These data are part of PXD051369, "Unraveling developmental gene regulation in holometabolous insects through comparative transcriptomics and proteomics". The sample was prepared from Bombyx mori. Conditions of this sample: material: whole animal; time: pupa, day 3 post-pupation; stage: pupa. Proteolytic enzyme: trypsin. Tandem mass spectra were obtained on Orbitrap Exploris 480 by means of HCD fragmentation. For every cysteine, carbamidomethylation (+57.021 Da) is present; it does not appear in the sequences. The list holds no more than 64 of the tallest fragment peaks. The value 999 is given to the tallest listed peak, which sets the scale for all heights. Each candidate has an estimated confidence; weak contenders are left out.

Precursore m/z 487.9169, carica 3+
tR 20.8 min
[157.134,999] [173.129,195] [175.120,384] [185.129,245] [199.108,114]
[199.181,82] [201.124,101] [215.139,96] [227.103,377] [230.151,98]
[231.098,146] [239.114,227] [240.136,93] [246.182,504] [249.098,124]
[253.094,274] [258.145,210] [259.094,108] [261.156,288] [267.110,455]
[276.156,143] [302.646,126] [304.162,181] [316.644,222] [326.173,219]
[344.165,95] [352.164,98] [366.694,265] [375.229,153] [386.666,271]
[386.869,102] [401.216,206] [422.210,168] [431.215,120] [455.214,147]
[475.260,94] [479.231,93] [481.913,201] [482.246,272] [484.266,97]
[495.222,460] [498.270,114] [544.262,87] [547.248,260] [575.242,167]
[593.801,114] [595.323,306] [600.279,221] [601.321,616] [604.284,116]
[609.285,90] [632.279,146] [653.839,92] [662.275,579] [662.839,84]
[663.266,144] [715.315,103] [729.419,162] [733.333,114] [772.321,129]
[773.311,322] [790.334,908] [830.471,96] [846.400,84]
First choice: HEIDHTKPEVEK
Confidence in the match: near certain, 99%
Elemental formula: C63H100N18O22 | Precursor neutral mass: 1460.729 Da | Order not shown by the fragments: I3-D4, P8-E9, E11-K12
Assigned peaks: 239.114 -> a2+, 249.098 -> b2-H2O+, 258.145 -> y2-H2O+, 267.110 -> b2+, 276.156 -> y2+, 316.644 -> b5++, 326.173 -> internal PEV, 375.229 -> y3+, 422.210 -> b7-H2O++, 431.215 -> b7++, 455.214 -> internal PEVE, 475.260 -> y8-H2O++, 481.913 -> prec-H2O+++, 482.246 -> prec-NH3+++, 484.266 -> y8++, 495.222 -> b4+, 544.262 -> b9++, 593.801 -> b10++, 601.321 -> y5+, 604.284 -> a5+, 632.279 -> b5+, 653.839 -> y11-H2O++, 662.839 -> y11++, 715.315 -> b6-H2O+, 729.419 -> y6+, 733.333 -> b6+, 830.471 -> y7+